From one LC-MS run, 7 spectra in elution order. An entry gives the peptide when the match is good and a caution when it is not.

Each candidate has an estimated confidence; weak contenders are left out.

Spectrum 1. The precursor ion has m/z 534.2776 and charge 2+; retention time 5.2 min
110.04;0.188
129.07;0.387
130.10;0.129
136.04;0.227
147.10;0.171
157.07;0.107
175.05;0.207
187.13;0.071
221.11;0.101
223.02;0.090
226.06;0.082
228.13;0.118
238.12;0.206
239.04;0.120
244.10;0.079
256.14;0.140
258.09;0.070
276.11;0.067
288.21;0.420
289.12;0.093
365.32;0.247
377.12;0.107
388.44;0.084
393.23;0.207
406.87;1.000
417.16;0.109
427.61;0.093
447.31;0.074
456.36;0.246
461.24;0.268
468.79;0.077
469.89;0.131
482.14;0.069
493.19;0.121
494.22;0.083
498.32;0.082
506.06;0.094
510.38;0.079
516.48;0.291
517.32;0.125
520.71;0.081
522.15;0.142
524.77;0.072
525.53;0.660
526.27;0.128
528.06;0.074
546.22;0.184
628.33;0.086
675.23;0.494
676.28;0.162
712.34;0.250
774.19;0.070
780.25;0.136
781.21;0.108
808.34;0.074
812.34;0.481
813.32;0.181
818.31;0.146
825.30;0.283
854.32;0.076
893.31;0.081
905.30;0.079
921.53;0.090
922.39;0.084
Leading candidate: no confident match

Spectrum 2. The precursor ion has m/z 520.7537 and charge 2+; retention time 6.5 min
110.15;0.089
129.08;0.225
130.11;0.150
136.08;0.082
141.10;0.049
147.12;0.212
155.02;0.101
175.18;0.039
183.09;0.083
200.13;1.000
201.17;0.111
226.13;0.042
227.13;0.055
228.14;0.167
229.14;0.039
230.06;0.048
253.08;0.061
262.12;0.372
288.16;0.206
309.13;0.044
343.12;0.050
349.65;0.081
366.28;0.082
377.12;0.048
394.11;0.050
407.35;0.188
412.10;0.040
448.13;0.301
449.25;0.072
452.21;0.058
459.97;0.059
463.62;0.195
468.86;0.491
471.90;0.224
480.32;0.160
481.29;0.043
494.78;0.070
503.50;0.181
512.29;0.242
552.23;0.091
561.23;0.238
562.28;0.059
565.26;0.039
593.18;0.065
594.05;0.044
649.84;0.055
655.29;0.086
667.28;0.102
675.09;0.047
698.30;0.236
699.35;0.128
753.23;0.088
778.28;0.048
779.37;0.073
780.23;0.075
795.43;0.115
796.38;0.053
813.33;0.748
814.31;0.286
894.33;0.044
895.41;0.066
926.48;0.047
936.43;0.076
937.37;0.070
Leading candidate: NIDHLGEDK
Match confidence: 0.99
What each peak is:
110.15;0.089 (imm(H))
129.08;0.225 (y1-H2O)
130.11;0.150 (?)
136.08;0.082 (?)
141.10;0.049 (?)
147.12;0.212 (y1)
155.02;0.101 (?)
175.18;0.039 (?)
183.09;0.083 (?)
200.13;1.000 (a2)
201.17;0.111 (?)
226.13;0.042 (?)
227.13;0.055 (?)
228.14;0.167 (b2)
229.14;0.039 (?)
230.06;0.048 (?)
253.08;0.061 (?)
262.12;0.372 (y2)
288.16;0.206 (?)
309.13;0.044 (?)
343.12;0.050 (b3)
349.65;0.081 (y6²⁺)
366.28;0.082 (?)
377.12;0.048 (?)
394.11;0.050 (?)
407.35;0.188 (y7²⁺)
412.10;0.040 (?)
448.13;0.301 (y4)
449.25;0.072 (y4 isotope)
452.21;0.058 (a4)
459.97;0.059 (?)
463.62;0.195 (y8²⁺)
468.86;0.491 (?)
471.90;0.224 (?)
480.32;0.160 (b4)
481.29;0.043 (b4 isotope)
494.78;0.070 (?)
503.50;0.181 (?)
512.29;0.242 (?)
552.23;0.091 (?)
561.23;0.238 (y5)
562.28;0.059 (y5 isotope)
565.26;0.039 (a5)
593.18;0.065 (b5)
594.05;0.044 (?)
649.84;0.055 (?)
655.29;0.086 (?)
667.28;0.102 (?)
675.09;0.047 (?)
698.30;0.236 (y6)
699.35;0.128 (y6 isotope)
753.23;0.088 (?)
778.28;0.048 (?)
779.37;0.073 (b7)
780.23;0.075 (?)
795.43;0.115 (y7-H2O)
796.38;0.053 (?)
813.33;0.748 (y7)
814.31;0.286 (y7 isotope)
894.33;0.044 (b8)
895.41;0.066 (?)
926.48;0.047 (y8)
936.43;0.076 (?)
937.37;0.070 (?)

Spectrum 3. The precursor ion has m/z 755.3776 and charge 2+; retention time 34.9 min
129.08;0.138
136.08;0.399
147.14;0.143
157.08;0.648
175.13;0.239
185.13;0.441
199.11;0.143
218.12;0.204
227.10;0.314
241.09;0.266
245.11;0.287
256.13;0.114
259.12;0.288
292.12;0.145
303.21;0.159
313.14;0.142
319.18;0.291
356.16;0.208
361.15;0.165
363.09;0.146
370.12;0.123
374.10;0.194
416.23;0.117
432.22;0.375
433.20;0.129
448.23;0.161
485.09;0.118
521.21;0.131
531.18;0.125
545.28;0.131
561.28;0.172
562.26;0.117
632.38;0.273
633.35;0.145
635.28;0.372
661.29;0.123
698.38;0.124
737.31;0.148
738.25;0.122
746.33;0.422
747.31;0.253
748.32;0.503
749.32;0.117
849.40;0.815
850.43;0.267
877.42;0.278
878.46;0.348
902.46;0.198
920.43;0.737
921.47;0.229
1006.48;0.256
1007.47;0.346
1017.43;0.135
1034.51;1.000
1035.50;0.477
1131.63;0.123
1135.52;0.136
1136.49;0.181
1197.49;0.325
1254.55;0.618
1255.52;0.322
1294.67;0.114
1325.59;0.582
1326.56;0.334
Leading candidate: AIAGYNATLNC[Carbamidomethyl]SVR
Match confidence: 0.99
What each peak is:
129.08;0.138 (?)
136.08;0.399 (imm(Y))
147.14;0.143 (?)
157.08;0.648 (a2 or y1-H2O)
175.13;0.239 (y1)
185.13;0.441 (b2)
199.11;0.143 (?)
218.12;0.204 (?)
227.10;0.314 (?)
241.09;0.266 (?)
245.11;0.287 (?)
256.13;0.114 (b3)
259.12;0.288 (?)
292.12;0.145 (?)
303.21;0.159 (?)
313.14;0.142 (b4)
319.18;0.291 (?)
356.16;0.208 (?)
361.15;0.165 (y3)
363.09;0.146 (?)
370.12;0.123 (?)
374.10;0.194 (?)
416.23;0.117 (?)
432.22;0.375 (?)
433.20;0.129 (?)
448.23;0.161 (a5)
485.09;0.118 (?)
521.21;0.131 (y4)
531.18;0.125 (?)
545.28;0.131 (?)
561.28;0.172 (?)
562.26;0.117 (?)
632.38;0.273 (?)
633.35;0.145 (?)
635.28;0.372 (y5)
661.29;0.123 (b7)
698.38;0.124 (?)
737.31;0.148 (?)
738.25;0.122 (?)
746.33;0.422 (precursor-H2O²⁺)
747.31;0.253 (?)
748.32;0.503 (y6)
749.32;0.117 (y6 isotope)
849.40;0.815 (y7)
850.43;0.267 (y7 isotope)
877.42;0.278 (?)
878.46;0.348 (?)
902.46;0.198 (y8-H2O)
920.43;0.737 (y8)
921.47;0.229 (y8 isotope)
1006.48;0.256 (?)
1007.47;0.346 (?)
1017.43;0.135 (y9-NH3)
1034.51;1.000 (y9)
1035.50;0.477 (y9 isotope)
1131.63;0.123 (?)
1135.52;0.136 (?)
1136.49;0.181 (?)
1197.49;0.325 (y10)
1254.55;0.618 (y11)
1255.52;0.322 (y11 isotope)
1294.67;0.114 (?)
1325.59;0.582 (y12)
1326.56;0.334 (y12 isotope)

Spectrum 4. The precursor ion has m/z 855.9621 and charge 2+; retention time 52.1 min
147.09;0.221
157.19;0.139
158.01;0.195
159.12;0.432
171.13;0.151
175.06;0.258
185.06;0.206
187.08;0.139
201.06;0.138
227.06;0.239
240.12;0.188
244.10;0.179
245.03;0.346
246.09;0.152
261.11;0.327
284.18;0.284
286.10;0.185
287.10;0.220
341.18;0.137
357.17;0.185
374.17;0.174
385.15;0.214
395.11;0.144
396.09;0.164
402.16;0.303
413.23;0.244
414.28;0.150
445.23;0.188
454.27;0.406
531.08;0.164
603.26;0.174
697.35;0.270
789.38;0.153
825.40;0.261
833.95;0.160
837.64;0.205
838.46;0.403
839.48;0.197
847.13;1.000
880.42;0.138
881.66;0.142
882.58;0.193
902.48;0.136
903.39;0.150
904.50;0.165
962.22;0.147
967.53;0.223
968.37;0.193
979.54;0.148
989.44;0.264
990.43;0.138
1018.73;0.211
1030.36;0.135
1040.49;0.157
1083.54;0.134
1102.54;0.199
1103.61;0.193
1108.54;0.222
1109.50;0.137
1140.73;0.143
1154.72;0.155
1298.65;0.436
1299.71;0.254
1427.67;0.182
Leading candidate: [Formyl]-VREPVISAVEQTAQR
Match confidence: 0.85
What each peak is:
147.09;0.221 (?)
157.19;0.139 (?)
158.01;0.195 (y1-NH3)
159.12;0.432 (?)
171.13;0.151 (?)
175.06;0.258 (y1)
185.06;0.206 (?)
187.08;0.139 (?)
201.06;0.138 (?)
227.06;0.239 (?)
240.12;0.188 (?)
244.10;0.179 (?)
245.03;0.346 (?)
246.09;0.152 (?)
261.11;0.327 (?)
284.18;0.284 (b2)
286.10;0.185 (y2-NH3)
287.10;0.220 (?)
341.18;0.137 (?)
357.17;0.185 (y3-NH3)
374.17;0.174 (y3)
385.15;0.214 (a3)
395.11;0.144 (b3-H2O)
396.09;0.164 (b3-NH3)
402.16;0.303 (?)
413.23;0.244 (b3)
414.28;0.150 (?)
445.23;0.188 (?)
454.27;0.406 (?)
531.08;0.164 (?)
603.26;0.174 (y5)
697.35;0.270 (?)
789.38;0.153 (?)
825.40;0.261 (?)
833.95;0.160 (?)
837.64;0.205 (?)
838.46;0.403 (?)
839.48;0.197 (?)
847.13;1.000 (precursor-H2O²⁺)
880.42;0.138 (b8)
881.66;0.142 (?)
882.58;0.193 (?)
902.48;0.136 (y8)
903.39;0.150 (?)
904.50;0.165 (?)
962.22;0.147 (?)
967.53;0.223 (?)
968.37;0.193 (?)
979.54;0.148 (b9)
989.44;0.264 (y9)
990.43;0.138 (y9 isotope)
1018.73;0.211 (?)
1030.36;0.135 (?)
1040.49;0.157 (?)
1083.54;0.134 (?)
1102.54;0.199 (y10)
1103.61;0.193 (?)
1108.54;0.222 (b10)
1109.50;0.137 (b10 isotope)
1140.73;0.143 (?)
1154.72;0.155 (?)
1298.65;0.436 (y12)
1299.71;0.254 (y12 isotope)
1427.67;0.182 (y13)

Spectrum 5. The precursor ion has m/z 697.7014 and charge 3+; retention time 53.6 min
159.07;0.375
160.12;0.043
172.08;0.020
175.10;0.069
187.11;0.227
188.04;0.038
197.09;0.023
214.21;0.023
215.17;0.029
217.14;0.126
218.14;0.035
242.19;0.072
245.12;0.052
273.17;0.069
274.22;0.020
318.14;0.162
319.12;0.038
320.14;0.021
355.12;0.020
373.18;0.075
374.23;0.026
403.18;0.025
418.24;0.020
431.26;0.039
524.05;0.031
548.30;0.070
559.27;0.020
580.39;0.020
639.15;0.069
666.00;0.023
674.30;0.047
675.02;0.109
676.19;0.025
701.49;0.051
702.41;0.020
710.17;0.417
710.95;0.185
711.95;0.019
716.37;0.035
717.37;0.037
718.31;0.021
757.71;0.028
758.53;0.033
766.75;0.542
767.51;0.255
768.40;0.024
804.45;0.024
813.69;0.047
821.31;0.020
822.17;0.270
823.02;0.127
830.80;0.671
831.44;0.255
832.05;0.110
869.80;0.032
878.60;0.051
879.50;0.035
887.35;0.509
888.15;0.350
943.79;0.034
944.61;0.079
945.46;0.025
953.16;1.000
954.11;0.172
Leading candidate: SVMLQIAATELEKEESRR as its M+1 isotope
Match confidence: 0.45
Runners-up: SVMLQ[Deamidated]IAATELEKEESRR (0.10)
What each peak is for the leading candidate:
159.07;0.375 (a2)
160.12;0.043 (?)
172.08;0.020 (?)
175.10;0.069 (y1)
187.11;0.227 (b2)
188.04;0.038 (?)
197.09;0.023 (?)
214.21;0.023 (?)
215.17;0.029 (?)
217.14;0.126 (?)
218.14;0.035 (?)
242.19;0.072 (?)
245.12;0.052 (?)
273.17;0.069 (?)
274.22;0.020 (?)
318.14;0.162 (b3)
319.12;0.038 (?)
320.14;0.021 (?)
355.12;0.020 (?)
373.18;0.075 (?)
374.23;0.026 (?)
403.18;0.025 (?)
418.24;0.020 (y3)
431.26;0.039 (b4)
524.05;0.031 (?)
548.30;0.070 (?)
559.27;0.020 (b5)
580.39;0.020 (?)
639.15;0.069 (?)
666.00;0.023 (?)
674.30;0.047 (y11²⁺)
675.02;0.109 (?)
676.19;0.025 (?)
701.49;0.051 (?)
702.41;0.020 (?)
710.17;0.417 (y12²⁺)
710.95;0.185 (?)
711.95;0.019 (?)
716.37;0.035 (?)
717.37;0.037 (?)
718.31;0.021 (?)
757.71;0.028 (?)
758.53;0.033 (?)
766.75;0.542 (y13²⁺)
767.51;0.255 (?)
768.40;0.024 (?)
804.45;0.024 (y6)
813.69;0.047 (?)
821.31;0.020 (?)
822.17;0.270 (?)
823.02;0.127 (?)
830.80;0.671 (y14²⁺)
831.44;0.255 (?)
832.05;0.110 (?)
869.80;0.032 (?)
878.60;0.051 (?)
879.50;0.035 (?)
887.35;0.509 (y15²⁺)
888.15;0.350 (?)
943.79;0.034 (?)
944.61;0.079 (?)
945.46;0.025 (?)
953.16;1.000 (?)
954.11;0.172 (?)

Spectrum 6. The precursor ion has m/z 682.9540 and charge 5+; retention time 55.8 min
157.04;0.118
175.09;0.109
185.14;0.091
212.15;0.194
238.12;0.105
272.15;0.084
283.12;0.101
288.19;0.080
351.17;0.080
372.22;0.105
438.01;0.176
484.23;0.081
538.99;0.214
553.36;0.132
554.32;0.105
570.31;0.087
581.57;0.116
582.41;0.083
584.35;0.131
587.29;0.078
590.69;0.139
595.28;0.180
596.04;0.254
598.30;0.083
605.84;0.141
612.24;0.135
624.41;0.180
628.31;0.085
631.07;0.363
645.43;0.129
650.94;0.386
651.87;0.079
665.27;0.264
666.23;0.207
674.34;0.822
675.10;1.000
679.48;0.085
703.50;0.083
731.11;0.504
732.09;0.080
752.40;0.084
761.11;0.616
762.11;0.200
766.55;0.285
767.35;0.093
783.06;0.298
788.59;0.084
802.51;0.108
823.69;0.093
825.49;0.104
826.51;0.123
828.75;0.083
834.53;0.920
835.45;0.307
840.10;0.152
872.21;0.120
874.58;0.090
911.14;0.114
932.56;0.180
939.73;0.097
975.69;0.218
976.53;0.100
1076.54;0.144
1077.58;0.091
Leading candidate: KVADALTNAVAHVDDM[Oxidation]PN[Deamidated]ALSALSDLHAHKLR
Match confidence: 0.50
Runners-up: KVADALTNAVAHVDDM[Oxidation]PNALSALSDLHAHKLR as its M+1 isotope (0.15); KVADALTNAVAHVDDMP[Oxidation]N[Deamidated]ALSALSDLHAHKLR (0.15); KVADALTN[Deamidated]AVAHVDDM[Oxidation]PNALSALSDLHAHKLR (0.10)
What each peak is for the leading candidate:
157.04;0.118 (y1-H2O)
175.09;0.109 (y1)
185.14;0.091 (?)
212.15;0.194 (?)
238.12;0.105 (?)
272.15;0.084 (?)
283.12;0.101 (?)
288.19;0.080 (y2)
351.17;0.080 (?)
372.22;0.105 (?)
438.01;0.176 (?)
484.23;0.081 (?)
538.99;0.214 (y9²⁺)
553.36;0.132 (y4)
554.32;0.105 (?)
570.31;0.087 (?)
581.57;0.116 (?)
582.41;0.083 (?)
584.35;0.131 (?)
587.29;0.078 (b12-H2O²⁺)
590.69;0.139 (?)
595.28;0.180 (?)
596.04;0.254 (?)
598.30;0.083 (b6)
605.84;0.141 (?)
612.24;0.135 (?)
624.41;0.180 (y5)
628.31;0.085 (?)
631.07;0.363 (y17³⁺ or y11²⁺)
645.43;0.129 (?)
650.94;0.386 (b19³⁺)
651.87;0.079 (?)
665.27;0.264 (?)
666.23;0.207 (?)
674.34;0.822 (y12²⁺)
675.10;1.000 (?)
679.48;0.085 (precursor-H2O⁵⁺)
703.50;0.083 (b14²⁺)
731.11;0.504 (y13²⁺)
732.09;0.080 (?)
752.40;0.084 (?)
761.11;0.616 (b15²⁺ or y6)
762.11;0.200 (?)
766.55;0.285 (y14²⁺)
767.35;0.093 (?)
783.06;0.298 (?)
788.59;0.084 (?)
802.51;0.108 (?)
823.69;0.093 (?)
825.49;0.104 (b16-H2O²⁺)
826.51;0.123 (?)
828.75;0.083 (?)
834.53;0.920 (b16²⁺)
835.45;0.307 (?)
840.10;0.152 (?)
872.21;0.120 (?)
874.58;0.090 (y7)
911.14;0.114 (?)
932.56;0.180 (?)
939.73;0.097 (?)
975.69;0.218 (?)
976.53;0.100 (?)
1076.54;0.144 (y9)
1077.58;0.091 (y9 isotope)

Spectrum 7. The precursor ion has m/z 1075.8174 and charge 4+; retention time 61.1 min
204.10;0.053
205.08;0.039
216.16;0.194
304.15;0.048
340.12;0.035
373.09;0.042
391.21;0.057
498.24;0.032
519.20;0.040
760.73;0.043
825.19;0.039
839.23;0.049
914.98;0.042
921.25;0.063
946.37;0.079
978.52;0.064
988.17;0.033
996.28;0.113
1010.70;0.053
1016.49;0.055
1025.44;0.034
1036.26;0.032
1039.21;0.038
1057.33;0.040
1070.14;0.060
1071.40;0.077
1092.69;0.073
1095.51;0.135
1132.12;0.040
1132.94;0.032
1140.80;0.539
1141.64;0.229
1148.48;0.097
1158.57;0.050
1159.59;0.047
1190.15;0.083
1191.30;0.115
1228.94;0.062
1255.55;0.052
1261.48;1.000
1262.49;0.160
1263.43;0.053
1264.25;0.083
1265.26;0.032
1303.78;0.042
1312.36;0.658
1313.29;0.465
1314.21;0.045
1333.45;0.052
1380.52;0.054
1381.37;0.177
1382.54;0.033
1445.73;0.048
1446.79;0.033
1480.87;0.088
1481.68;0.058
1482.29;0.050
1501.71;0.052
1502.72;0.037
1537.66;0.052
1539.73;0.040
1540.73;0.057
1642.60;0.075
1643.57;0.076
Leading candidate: FGVSKPLESAPIIAEHPFVPPSAPTRPEVYHVSANAMSIR as its M+1 isotope
Match confidence: 0.80
Runners-up: FGVSKPLESAPIIAEHPFVPPSAPTRPEVYHVSAN[Deamidated]AMSIR (0.10)
What each peak is for the leading candidate:
204.10;0.053 (?)
205.08;0.039 (?)
216.16;0.194 (?)
304.15;0.048 (b3)
340.12;0.035 (?)
373.09;0.042 (?)
391.21;0.057 (b4)
498.24;0.032 (?)
519.20;0.040 (b5)
760.73;0.043 (?)
825.19;0.039 (?)
839.23;0.049 (?)
914.98;0.042 (?)
921.25;0.063 (?)
946.37;0.079 (?)
978.52;0.064 (?)
988.17;0.033 (?)
996.28;0.113 (?)
1010.70;0.053 (b19²⁺)
1016.49;0.055 (b10)
1025.44;0.034 (?)
1036.26;0.032 (?)
1039.21;0.038 (?)
1057.33;0.040 (?)
1070.14;0.060 (?)
1071.40;0.077 (?)
1092.69;0.073 (?)
1095.51;0.135 (b11-H2O or y30³⁺)
1132.12;0.040 (?)
1132.94;0.032 (?)
1140.80;0.539 (y21²⁺)
1141.64;0.229 (?)
1148.48;0.097 (?)
1158.57;0.050 (?)
1159.59;0.047 (?)
1190.15;0.083 (y22²⁺)
1191.30;0.115 (y33³⁺)
1228.94;0.062 (?)
1255.55;0.052 (?)
1261.48;1.000 (y35³⁺)
1262.49;0.160 (?)
1263.43;0.053 (?)
1264.25;0.083 (?)
1265.26;0.032 (?)
1303.78;0.042 (?)
1312.36;0.658 (y24²⁺)
1313.29;0.465 (?)
1314.21;0.045 (?)
1333.45;0.052 (?)
1380.52;0.054 (?)
1381.37;0.177 (?)
1382.54;0.033 (?)
1445.73;0.048 (?)
1446.79;0.033 (?)
1480.87;0.088 (y27²⁺)
1481.68;0.058 (?)
1482.29;0.050 (?)
1501.71;0.052 (?)
1502.72;0.037 (?)
1537.66;0.052 (?)
1539.73;0.040 (b15)
1540.73;0.057 (?)
1642.60;0.075 (y30²⁺)
1643.57;0.076 (?)

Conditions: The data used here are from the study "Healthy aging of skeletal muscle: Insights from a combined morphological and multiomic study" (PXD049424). The origin of the sample is Homo sapiens. Cryosections lysed in SDS buffer with sonication, reduced (TCEP), alkylated (IAA), S-Trap trypsin digestion; nano-LC C18 120 min gradient, DIA acquisition on Orbitrap with iRT standards; MaxQuant library-based LFQ. Sample conditions: material: skeletal muscle biopsy; clinical group: healthy (no neuromuscular disorder); extract: whole tissue protein lysate, tryptic digest. Proteolysis was carried out with trypsin. Instrument and fragmentation method: Orbitrap Fusion Lumos, HCD. Fragment tolerance: 0.5 m/z.